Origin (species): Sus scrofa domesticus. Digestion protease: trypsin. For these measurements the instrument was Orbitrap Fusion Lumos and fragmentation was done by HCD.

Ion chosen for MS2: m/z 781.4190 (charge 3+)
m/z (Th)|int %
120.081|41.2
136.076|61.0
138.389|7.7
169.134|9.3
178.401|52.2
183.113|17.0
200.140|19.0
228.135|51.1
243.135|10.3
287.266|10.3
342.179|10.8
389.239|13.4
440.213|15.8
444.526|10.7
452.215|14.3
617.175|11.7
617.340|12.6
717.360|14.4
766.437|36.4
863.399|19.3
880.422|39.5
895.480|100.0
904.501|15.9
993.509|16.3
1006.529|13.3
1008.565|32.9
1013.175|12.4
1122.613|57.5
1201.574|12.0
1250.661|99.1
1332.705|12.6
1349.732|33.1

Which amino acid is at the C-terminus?
Lysine (K).

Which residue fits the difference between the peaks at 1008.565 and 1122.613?
The match is asparagine (N): gap 114.048, residue mass 114.043.

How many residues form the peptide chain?
It has 21 residues.

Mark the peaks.
120.08: imm F; 136.08: imm Y; 200.14: a2; 228.14: b2; 243.14: int. IE; 342.18: int. VGAN; 389.24: y3; 717.36: b7; 766.44: y6; 863.40: b8-NH3; 880.42: b8; 895.48: y7; 993.51: b9; 1008.57: y8; 1122.61: y9; 1250.66: y11; 1332.71: y12-NH3; 1349.73: y12

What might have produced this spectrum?
INFDVAGYIVGANIETYLLEK (0.99)

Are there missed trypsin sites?
Zero missed sites.

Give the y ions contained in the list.
y3, y6, y7, y8, y9, y11 and y12.

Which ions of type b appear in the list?
b2, b7, b8 and b9.

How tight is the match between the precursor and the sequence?
The error is +6.2 ppm, given a calculated m/z of 781.4141.